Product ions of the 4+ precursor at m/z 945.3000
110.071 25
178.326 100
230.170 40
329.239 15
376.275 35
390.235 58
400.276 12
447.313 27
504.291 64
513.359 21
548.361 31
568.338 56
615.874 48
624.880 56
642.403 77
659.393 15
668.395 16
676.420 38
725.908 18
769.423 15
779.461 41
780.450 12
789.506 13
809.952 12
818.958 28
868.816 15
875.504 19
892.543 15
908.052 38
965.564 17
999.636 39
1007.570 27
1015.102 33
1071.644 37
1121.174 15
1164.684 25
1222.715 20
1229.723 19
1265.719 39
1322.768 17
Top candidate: VAIEHLDK[TMT6plex]ISDSVLVDIK[TMT6plex]DTEPLIQTAK[TMT6plex] - 0.99
Modified residues: a TMT 6/10/11-plex tag on K8, a TMT 6/10/11-plex tag on K18 and a TMT 6/10/11-plex tag on K28; Formula: C161[13C]12H292N37[15N]3O52; Precursor mass error: -1.0 ppm; Share of listed intensity explained: 60%; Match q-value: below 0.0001; Protein's organism: Homo sapiens; Observed mass: 3777.171 Da
Ions assigned:
- 376.275: y1
- 447.313: y2
- 548.361: y3
- 676.420: y4
- 789.506: y5
- 999.636: y7
- 1229.723: y9
- 908.052: y12(2+)
- 965.564: y13(2+)
- 1015.102: y14(2+)
- 1071.644: y15(2+)
- 1121.174: y16(2+)
- 1164.684: y17(2+)
- 1265.719: y19(2+)
- 568.338: b8(2+)
- 624.880: b9(2+)
- 668.395: b10(2+)
- 725.908: b11(2+)
- 769.423: b12(2+)
- 818.958: b13(2+)
- 875.504: b14(2+)
- 659.393: y4-17
- 615.874: b9-18(2+)
- 809.952: b13-18(2+)
- 110.071: Imm-H
- 230.170: cleaved tag

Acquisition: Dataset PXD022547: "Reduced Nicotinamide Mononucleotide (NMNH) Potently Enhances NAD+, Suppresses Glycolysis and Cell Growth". The sample was taken from Homo sapiens. Sample conditions: material: cultured cells. Peptides were produced with trypsin as the protease. Instrument: Orbitrap Fusion Lumos; fragmentation: HCD.